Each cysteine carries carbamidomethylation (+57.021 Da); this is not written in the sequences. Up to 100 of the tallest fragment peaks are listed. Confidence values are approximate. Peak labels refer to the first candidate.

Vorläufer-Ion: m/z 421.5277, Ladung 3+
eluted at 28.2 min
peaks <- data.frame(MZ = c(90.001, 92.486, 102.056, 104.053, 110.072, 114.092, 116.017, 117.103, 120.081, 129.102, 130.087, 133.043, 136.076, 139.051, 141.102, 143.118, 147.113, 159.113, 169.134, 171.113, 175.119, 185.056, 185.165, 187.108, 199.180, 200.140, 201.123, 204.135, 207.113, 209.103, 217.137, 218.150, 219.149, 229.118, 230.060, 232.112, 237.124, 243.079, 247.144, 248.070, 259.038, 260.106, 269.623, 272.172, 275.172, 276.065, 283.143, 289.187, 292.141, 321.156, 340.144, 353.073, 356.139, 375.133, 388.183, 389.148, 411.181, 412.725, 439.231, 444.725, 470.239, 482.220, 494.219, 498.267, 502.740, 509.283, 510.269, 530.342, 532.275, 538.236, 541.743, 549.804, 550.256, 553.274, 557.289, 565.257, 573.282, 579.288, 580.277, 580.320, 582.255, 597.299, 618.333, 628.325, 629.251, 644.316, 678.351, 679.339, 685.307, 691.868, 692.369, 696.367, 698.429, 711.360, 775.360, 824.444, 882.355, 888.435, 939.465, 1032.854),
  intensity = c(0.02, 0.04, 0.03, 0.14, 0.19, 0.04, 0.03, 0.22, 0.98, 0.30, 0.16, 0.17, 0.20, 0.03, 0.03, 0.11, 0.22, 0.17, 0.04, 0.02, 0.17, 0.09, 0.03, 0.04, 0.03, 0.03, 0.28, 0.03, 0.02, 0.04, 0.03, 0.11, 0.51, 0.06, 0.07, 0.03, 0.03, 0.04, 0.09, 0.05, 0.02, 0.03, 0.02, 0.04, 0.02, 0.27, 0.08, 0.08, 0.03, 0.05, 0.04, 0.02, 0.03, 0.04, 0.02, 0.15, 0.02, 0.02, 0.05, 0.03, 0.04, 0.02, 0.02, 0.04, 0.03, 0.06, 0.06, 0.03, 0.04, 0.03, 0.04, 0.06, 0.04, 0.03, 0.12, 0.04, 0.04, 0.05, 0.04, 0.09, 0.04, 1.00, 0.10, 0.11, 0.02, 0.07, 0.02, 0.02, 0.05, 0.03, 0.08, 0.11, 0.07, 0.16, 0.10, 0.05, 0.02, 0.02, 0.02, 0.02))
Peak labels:
  147.113 y1+ +K
  218.150 y2+ +A
  289.187 y3+ +A
  557.289 y5+ +HM
  628.325 y6+ +A
  775.360 y7+ +M[Oxidation]
  388.183 y7++
  888.435 y8+ +L
  444.725 y8++
  582.255 y10++ +CD
  260.106 b2+ +VC
  375.133 b3+ +D
  129.102 y1-H2O+
  130.087 y1-NH3+
  200.140 y2-H2O+
  201.123 y2-NH3+
  711.360 y7-CH4SO+
  824.444 y8-CH4SO+
  412.725 y8-CH4SO++
  939.465 y9-CH4SO+
  550.256 y10-CH4SO++
  232.112 a2+
  104.053 imm M
  110.072 imm H
  133.043 imm C(cam)
Likeliest peptide: VCDLM[Oxidation]AHMAAK
Confidence in the match: 0.75
Other candidates: VCDLMAHM[Oxidation]AAK (prob. 0.20)
The site of the modification is ambiguous.

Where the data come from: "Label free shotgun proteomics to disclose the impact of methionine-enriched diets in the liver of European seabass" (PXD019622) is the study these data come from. Source organism: Dicentrarchus labrax. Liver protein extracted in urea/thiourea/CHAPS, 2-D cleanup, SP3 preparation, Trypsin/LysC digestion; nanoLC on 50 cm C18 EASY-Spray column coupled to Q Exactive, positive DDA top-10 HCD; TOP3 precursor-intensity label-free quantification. Sample details: material: liver; time: 85 days of feeding. Digestion protease: trypsin. Instrument | Q Exactive.